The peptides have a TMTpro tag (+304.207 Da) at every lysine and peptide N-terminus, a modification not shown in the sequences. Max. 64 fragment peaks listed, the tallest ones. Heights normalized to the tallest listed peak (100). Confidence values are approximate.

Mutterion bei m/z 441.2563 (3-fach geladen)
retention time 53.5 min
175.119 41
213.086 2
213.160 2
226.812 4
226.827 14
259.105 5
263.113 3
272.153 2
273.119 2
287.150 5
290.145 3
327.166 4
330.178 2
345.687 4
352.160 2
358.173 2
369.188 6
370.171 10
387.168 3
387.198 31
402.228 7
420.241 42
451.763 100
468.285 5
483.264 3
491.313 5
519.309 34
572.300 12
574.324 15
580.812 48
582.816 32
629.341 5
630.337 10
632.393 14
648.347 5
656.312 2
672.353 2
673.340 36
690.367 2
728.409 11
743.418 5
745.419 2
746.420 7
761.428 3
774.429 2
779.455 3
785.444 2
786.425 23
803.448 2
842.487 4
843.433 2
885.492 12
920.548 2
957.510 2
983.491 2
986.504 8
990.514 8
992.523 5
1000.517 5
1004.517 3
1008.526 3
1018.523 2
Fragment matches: 175.119 [y(1)], 290.145 [y(2)], 387.198 [y(3)], 272.153 [y(4)^2], 690.367 [y(5)], 345.687 [y(5)^2], 803.448 [y(6)], 402.228 [y(6)^2], 451.763 [y(7)^2], 420.241 [b(1)], 519.309 [b(2)], 632.393 [b(3)], 779.455 [b(4)], 468.285 [b(5)^2], 574.324 [b(7)^2], 273.119 [y(2)-17], 369.188 [y(3)-18], 370.171 [y(3)-17], 672.353 [y(5)-18], 673.340 [y(5)-17], 785.444 [y(6)-18], 786.425 [y(6)-17], 885.492 [y(7)-17], 491.313 [a(2)], 213.086 [internal-PD], 213.160 [internal-VL]
Assignment: DVLFRPDR (prob. 99%)
Molecular formula: C53[13C]7H97N15[15N]2O16
Theoretical neutral mass: 1320.7475 Da
Error: -0.3 ppm
Intensity explained: 63%
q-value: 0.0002
Taxon: Bdellovibrio bacteriovorus
Neutral mass: 1320.747 Da

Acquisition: The sample under study is from Bdellovibrio bacteriovorus HD100. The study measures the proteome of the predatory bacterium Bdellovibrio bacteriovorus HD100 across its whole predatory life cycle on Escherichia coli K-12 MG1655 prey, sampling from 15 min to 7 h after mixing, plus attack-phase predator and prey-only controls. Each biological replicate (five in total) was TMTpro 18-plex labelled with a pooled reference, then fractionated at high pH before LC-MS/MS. The protease used was trypsin. Spectra from Orbitrap Fusion Lumos.